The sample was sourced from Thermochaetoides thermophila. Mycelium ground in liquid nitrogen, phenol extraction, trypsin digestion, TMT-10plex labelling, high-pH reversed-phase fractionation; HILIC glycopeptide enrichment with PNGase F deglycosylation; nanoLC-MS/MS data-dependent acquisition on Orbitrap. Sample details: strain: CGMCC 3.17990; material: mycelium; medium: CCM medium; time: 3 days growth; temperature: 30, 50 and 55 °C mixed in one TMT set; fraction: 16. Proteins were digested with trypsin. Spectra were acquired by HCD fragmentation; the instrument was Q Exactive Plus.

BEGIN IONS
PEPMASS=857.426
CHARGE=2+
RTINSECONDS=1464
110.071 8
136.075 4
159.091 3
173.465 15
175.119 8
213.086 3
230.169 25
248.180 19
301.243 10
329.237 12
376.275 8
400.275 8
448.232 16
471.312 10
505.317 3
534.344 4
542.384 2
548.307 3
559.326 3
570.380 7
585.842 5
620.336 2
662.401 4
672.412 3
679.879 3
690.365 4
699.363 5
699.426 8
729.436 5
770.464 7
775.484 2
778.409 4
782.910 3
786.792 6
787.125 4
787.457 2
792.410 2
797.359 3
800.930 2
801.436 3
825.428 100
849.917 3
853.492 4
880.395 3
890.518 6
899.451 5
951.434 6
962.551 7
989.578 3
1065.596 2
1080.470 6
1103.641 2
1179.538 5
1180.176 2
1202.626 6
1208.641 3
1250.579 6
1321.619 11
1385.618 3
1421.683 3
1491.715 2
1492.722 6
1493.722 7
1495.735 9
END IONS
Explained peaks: 175.119: y1, 448.232: y4, 797.359: y7, 1385.618: y13, 329.237: b1, 400.275: b2, 471.312: b3, 570.380: b4, 699.426: b5, 770.464: b6, 880.395: y8-CH4SO, 951.434: y9-CH4SO, 1080.470: y10-CH4SO, 1179.538: y11-CH4SO, 1250.579: y12-CH4SO, 1321.619: y13-CH4SO, 853.492: b7-CH4SO, 1202.626: b10-CH4SO, 301.243: a1, 542.384: a4, 825.428: p-CH4SO²⁺, 136.075: imm. Y, 230.169: whole tag
Best hit: [TMT6plex]-VAAVEAM[Oxidation]YADMAAR (0.99)
PTMs: a TMT 6/10/11-plex tag on the N-terminus and oxidation on M7 | Elemental formula: C70[13C]4H121N18[15N]O23S2 | Matched intensity: 59% | Source protein: 60S ribosomal protein L20 (CTHT_0056900, G0SCE2) | Position in protein: 100-113 | Precursor neutral mass: 1712.837 Da | Stretches of unproven order: Y8-D10, M11-A13